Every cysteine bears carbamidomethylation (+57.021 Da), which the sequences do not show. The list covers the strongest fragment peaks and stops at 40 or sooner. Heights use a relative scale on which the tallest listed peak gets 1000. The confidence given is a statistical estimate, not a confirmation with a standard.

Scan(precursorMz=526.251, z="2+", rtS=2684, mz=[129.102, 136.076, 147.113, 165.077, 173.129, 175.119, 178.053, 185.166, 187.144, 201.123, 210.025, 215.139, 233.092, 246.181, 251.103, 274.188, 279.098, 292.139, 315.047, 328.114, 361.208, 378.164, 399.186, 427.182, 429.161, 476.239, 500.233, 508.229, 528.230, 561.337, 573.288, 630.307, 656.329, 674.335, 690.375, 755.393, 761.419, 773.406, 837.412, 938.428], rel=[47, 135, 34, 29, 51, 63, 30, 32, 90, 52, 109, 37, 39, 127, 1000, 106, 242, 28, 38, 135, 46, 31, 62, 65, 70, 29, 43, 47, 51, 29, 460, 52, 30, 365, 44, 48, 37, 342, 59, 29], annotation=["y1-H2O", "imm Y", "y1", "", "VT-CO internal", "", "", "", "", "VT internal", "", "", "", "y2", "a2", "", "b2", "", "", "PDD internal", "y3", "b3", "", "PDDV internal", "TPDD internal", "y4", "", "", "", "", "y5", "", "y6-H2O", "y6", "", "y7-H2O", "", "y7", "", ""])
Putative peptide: DYVTPDDVK
Reliability: 99%
Competing matches: none
Share of listed intensity explained: 76%
Bond coverage: 7 of 8
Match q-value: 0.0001
Protein: Probable methanol dehydrogenase transcriptional regulatory protein MoxR2 (moxR2, I6YGX9)
Residues: 311-319
Protein's organism: Mycobacterium tuberculosis
Neutral mass: 1050.487 Da
Order not shown by the fragments: D1-Y2

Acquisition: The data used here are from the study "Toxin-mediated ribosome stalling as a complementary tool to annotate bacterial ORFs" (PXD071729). The sample material stems from Mycobacterium tuberculosis H37Rv. Proteins were subjected to digestion with trypsin. Measurements were performed with Orbitrap Eclipse as the instrument.